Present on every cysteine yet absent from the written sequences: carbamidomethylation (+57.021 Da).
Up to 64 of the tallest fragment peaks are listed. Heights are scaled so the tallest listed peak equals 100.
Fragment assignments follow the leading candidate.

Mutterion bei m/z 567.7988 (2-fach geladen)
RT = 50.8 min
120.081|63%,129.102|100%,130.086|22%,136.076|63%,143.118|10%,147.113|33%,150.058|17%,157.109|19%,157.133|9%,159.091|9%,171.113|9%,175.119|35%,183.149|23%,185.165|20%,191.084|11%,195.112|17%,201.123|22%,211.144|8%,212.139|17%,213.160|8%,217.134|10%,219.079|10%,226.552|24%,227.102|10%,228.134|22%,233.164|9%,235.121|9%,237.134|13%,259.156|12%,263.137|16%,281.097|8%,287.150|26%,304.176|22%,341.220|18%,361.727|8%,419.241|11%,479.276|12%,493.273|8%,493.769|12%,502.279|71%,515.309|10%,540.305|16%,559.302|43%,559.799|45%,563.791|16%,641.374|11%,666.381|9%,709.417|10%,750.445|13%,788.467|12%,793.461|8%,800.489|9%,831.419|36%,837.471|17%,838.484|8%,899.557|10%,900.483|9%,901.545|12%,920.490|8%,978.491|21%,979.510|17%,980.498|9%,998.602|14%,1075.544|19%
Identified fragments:
150.06	y1 +M
281.10	y2 +M
831.42	y7
978.49	y8 +F
304.18	b2 +RF
493.27	b8^2+
287.15	b2-17
540.31	b4-17
750.45	b6-17
837.47	b7-17
419.24	b7-17^2+
120.08	immonium F
Proposed peptides: {"RFPRPISMM": "good, 95%"}
Mods: none
Molecular formula: C50H83N15O11S2
Intensity explained: 21%
Protein's organism: Fervidobacterium pennivorans
Neutral mass: 1133.583 Da
Stretches of unproven order: P3-S7

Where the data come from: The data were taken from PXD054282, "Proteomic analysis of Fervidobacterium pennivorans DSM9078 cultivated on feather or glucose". Source organism: Fervidobacterium pennivorans DSM 9078. Sample details: strain: DSM 9078; genome: CP003260. Proteolysis: trypsin. Instrument = Orbitrap Exploris 480.